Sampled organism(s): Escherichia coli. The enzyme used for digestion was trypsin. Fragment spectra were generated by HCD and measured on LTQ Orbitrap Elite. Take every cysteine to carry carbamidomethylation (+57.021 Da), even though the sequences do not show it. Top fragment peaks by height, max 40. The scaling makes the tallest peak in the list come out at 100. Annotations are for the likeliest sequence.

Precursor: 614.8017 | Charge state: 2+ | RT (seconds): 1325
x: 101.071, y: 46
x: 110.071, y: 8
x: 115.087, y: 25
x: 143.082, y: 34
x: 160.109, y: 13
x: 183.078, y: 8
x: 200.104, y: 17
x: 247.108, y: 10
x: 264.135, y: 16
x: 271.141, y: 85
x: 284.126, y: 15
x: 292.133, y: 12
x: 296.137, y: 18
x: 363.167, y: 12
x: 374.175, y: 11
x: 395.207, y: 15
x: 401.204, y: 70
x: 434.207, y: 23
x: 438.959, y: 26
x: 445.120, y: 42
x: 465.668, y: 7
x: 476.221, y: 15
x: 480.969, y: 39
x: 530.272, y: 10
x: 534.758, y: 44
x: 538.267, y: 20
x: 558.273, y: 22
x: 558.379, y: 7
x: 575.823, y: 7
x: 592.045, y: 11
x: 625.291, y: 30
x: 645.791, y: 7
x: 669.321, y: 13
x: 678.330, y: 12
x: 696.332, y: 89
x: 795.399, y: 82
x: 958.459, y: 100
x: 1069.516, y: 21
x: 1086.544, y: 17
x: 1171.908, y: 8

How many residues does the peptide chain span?
The peptide has 12 residues.

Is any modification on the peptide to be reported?
No, none to report.

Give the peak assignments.
* 958.459 = y9
* 696.332 = y7
* 271.141 = b3
* 795.399 = y8
* 401.204 = y4
* 101.071 = imm. Q
* 534.758 = y10-18^2+
* 143.082 = b2
* 625.291 = y6
* 115.087 = a2
* 434.207 = b4
* 1069.516 = y10-17
* 538.267 = y5
* 296.137 = internal-ASH
* 1086.544 = y10
* 200.104 = internal-AQ
* 264.135 = internal-QY-28
* 284.126 = internal-PGE
* 395.207 = internal-VASH
* 292.133 = internal-QY
* 678.330 = y7-18
* 363.167 = internal-AQY
* 110.071 = imm. H

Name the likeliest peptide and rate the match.
1) AAQYVASHPGEV, 0.99

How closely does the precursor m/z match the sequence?
That is an error of +0.4 ppm, since the calculated m/z is 614.8015.

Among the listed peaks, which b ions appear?
b2, b3 and b4.

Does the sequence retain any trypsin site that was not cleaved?
None were missed.